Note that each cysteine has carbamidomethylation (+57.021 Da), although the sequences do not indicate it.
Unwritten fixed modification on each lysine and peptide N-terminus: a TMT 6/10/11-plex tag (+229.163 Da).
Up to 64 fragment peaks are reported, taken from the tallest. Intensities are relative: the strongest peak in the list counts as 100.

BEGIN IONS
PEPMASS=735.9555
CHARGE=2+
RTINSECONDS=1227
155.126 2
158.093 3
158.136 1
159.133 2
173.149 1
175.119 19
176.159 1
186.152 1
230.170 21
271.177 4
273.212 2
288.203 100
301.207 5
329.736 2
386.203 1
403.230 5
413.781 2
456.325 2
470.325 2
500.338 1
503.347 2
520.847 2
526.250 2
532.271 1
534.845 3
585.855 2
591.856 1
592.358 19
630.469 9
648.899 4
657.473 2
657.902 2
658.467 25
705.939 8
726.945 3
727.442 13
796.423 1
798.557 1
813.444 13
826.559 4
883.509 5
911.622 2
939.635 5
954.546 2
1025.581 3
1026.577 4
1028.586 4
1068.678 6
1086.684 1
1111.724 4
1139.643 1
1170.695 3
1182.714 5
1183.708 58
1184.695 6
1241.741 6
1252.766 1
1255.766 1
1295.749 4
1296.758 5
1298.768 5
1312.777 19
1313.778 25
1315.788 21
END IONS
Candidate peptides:
1. AKPALEDLR	0.99
Error: -0.5 ppm; Matched intensity: 69%; Residues whose order the peaks leave open: P3-A4
Fragment annotation:
| m/z | ion |
|---|---|
| 288.203 | y2 |
| 1183.708 | b7 |
| 658.467 | b2 |
| 230.170 | whole tag |
| 592.358 | b7^2 |
| 175.119 | y1 |
| 727.442 | precursor-17^2 |
| 813.444 | y7 |
| 630.469 | a2 |
| 1068.678 | b6 |
| 403.230 | y3 |
| 301.207 | b1 |
| 939.635 | b5 |
| 271.177 | y2-17 |
| 826.559 | b4 |
| 648.899 | b8^2 |
| 1170.695 | y8 |
| 534.845 | b6^2 |
| 158.093 | y1-17 |
| 726.945 | precursor-18^2 |
| 413.781 | b4^2 |
| 273.212 | a1 |
| 585.855 | y8^2 |
| 526.250 | int(PALED) |
| 470.325 | b5^2 |
| 798.557 | a4 |
| 796.423 | y7-17 |
| 386.203 | y3-17 |
| 532.271 | y4 |

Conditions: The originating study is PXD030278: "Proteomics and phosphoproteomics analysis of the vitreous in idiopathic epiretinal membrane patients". The sample was obtained from Homo sapiens. Conditions of this sample: material: vitreous humor. Digested with trypsin. The peptide ions were fragmented by HCD; the mass spectrometer was Orbitrap Exploris 480.